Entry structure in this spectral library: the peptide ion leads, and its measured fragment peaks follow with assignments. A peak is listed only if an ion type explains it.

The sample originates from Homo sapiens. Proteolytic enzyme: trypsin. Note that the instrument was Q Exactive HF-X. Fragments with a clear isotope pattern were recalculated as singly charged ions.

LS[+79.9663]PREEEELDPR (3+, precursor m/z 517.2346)
201.123 2 internal-LD-CO
215.139 2 internal-EL-CO
229.118 2 internal-LD
243.134 2 internal-EL
254.161 3 y2-H2O
255.143 3 y2-NH3
272.172 100 y2
281.089 4 b2
412.201 1 b7-H3PO4^2+
500.284 1 y4
629.325 2 y5
641.293 1 internal-PREEE
669.820 2 y11-H3PO4^2+
694.350 3 b6-H3PO4
770.331 3 internal-PREEEE
823.396 6 b7-H3PO4
921.381 1 b7
952.436 13 b8-H3PO4
998.444 21 y8-H2O
1050.413 2 b8
1269.610 4 y10
Confidence in the match: very strong, 99%

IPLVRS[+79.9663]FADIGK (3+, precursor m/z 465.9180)
204.135 79 y2
211.145 18 b2
317.219 75 y3
369.261 3 internal-LVR
432.246 9 y4
503.283 6 y5
592.844 58 y11-H3PO4^2+
650.346 5 y6
974.544 23 y9-H3PO4
981.551 9 b9-H3PO4
1072.520 30 y9
1079.529 6 b9
1087.626 44 y10-H3PO4
1184.680 52 y11-H3PO4
1282.657 100 y11
Confidence in the match: strong, 85%
Runners-up: IPIVRS[+79.9663]FADIGK (very weak, 15%)